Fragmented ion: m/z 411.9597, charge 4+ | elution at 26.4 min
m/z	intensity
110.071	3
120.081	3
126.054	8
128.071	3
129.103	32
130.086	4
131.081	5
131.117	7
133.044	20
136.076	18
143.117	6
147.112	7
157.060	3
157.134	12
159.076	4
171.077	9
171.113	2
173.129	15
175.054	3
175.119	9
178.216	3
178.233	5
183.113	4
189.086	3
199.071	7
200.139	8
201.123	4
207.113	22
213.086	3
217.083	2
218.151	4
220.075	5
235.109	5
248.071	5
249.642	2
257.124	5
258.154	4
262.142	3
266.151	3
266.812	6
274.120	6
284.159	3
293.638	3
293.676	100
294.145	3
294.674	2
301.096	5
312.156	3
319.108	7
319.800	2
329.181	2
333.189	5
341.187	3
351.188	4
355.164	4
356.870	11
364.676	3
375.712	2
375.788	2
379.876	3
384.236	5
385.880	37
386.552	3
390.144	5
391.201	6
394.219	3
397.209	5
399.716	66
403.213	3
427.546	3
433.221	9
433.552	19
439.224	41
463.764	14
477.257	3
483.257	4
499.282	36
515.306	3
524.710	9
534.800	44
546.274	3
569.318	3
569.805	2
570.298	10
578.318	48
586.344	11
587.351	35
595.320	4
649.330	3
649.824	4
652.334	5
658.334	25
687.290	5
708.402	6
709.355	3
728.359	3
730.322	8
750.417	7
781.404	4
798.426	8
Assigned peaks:
175.119 y(1)
515.306 y(4)
258.154 y(4)(2+)
586.344 y(5)
293.676 y(5)(2+)
351.188 y(6)(2+)
798.426 y(7)
399.716 y(7)(2+)
266.812 y(7)(3+)
463.764 y(8)(2+)
499.282 y(9)(2+)
333.189 y(9)(3+)
534.800 y(10)(2+)
356.870 y(10)(3+)
578.318 y(11)(2+)
385.880 y(11)(3+)
658.334 y(12)(2+)
439.224 y(12)(3+)
217.083 b(2)
249.642 y(4)-17(2+)
569.318 y(5)-17
781.404 y(7)-17
391.201 y(7)-17(2+)
569.805 y(11)-17(2+)
649.330 y(12)-18(2+)
649.824 y(12)-17(2+)
199.071 b(2)-18
312.156 b(3)-18
189.086 a(2)
131.081 int SA-28
159.076 int SA
173.129 int SL-28
183.113 int SL-18
200.139 int AK
201.123 int SL
213.086 int PD
220.075 int C[Carbamidomethyl]S-28
248.071 int C[Carbamidomethyl]S
274.120 int LC[Carbamidomethyl]
301.096 int C[Carbamidomethyl]SA-18
319.108 int C[Carbamidomethyl]SA
390.144 int C[Carbamidomethyl]SAA
133.044 immonium C(cam)
Match: ESLC[Carbamidomethyl]SAAKPDAPSRR
Est. probability: 99%
Modifications: carbamidomethylation on C4
Elemental formula: C66H113N23O24S
Calculated mass: 1643.8050 Da
Precursor mass error: +2.9 ppm
Matched intensity: 63%
Bond coverage: 11 of 14
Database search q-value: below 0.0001

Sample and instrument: For digestion, trypsin was used. Instrument: Orbitrap Fusion Lumos; fragmentation: HCD.